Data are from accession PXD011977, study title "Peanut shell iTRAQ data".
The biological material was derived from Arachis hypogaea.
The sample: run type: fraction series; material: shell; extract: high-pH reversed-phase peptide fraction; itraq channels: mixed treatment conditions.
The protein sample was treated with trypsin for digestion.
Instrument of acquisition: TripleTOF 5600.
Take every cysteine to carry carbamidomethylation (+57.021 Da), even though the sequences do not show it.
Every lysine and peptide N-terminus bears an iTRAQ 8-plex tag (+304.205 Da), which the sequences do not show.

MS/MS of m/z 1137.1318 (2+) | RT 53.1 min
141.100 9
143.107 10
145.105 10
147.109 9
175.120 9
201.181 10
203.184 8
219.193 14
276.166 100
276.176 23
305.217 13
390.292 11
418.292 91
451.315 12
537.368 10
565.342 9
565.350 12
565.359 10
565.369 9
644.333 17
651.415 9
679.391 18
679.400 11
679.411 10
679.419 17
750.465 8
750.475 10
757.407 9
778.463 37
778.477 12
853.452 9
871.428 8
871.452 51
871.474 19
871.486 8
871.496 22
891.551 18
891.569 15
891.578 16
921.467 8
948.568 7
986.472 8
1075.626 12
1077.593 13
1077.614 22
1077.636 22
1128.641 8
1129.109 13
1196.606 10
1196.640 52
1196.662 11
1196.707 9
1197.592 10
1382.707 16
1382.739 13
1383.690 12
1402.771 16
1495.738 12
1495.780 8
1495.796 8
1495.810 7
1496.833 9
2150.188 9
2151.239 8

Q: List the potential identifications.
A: IFNVLGEPIDNLGPVDTR
ID confidence: 99%

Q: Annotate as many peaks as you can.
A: 175.120 y1+; 276.166 y2+; 644.333 y6+; 757.407 y7+; 871.474 y8+; 986.472 y9+; 1196.640 y11+; 1382.707 y13+; 1495.780 y14+; 418.292 b1+; 565.369 b2+; 679.411 b3+; 778.477 b4+; 891.569 b5+; 948.568 b6+; 1077.614 b7+; 1402.771 b10+; 853.452 y8-H2O+; 537.368 a2+; 651.415 a3+

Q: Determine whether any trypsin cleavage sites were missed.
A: Zero missed sites.

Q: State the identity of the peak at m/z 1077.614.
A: m/z 1077.614: b7+, the first 7 residues (IFNVLGE), charge 1+.

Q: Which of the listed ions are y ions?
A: y1, y2, y6, y7, y8, y9, y11, y13 and y14.